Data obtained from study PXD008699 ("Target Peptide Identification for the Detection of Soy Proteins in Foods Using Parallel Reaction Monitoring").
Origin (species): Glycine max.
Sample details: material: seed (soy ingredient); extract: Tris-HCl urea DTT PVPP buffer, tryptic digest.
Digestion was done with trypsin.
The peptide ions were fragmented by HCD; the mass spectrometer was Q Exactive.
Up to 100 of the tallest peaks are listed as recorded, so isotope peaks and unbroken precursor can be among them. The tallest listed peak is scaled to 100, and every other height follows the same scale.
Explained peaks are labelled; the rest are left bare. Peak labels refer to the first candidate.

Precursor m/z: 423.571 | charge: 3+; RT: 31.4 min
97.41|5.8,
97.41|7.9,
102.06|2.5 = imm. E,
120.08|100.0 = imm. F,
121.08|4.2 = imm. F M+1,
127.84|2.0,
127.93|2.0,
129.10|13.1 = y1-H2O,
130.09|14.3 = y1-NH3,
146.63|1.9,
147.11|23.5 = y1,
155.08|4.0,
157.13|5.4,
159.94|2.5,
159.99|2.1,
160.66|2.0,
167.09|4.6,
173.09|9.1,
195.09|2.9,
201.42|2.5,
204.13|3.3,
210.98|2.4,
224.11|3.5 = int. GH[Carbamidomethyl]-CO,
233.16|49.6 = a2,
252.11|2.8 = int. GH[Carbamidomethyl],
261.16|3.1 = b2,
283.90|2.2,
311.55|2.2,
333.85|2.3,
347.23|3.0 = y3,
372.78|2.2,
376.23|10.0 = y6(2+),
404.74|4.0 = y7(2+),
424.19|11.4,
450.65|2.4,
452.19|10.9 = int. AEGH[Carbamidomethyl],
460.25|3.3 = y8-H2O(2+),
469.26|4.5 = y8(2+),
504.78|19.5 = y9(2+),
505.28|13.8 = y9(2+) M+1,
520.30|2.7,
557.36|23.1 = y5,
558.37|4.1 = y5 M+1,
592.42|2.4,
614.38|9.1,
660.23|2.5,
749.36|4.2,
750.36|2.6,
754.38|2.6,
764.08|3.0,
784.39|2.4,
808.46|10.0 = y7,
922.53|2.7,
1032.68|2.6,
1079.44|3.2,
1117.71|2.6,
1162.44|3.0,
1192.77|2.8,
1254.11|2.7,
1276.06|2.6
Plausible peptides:
  FIAEGH[Carbamidomethyl]PLSLK, probability 0.75
Observed mass: 1267.691 Da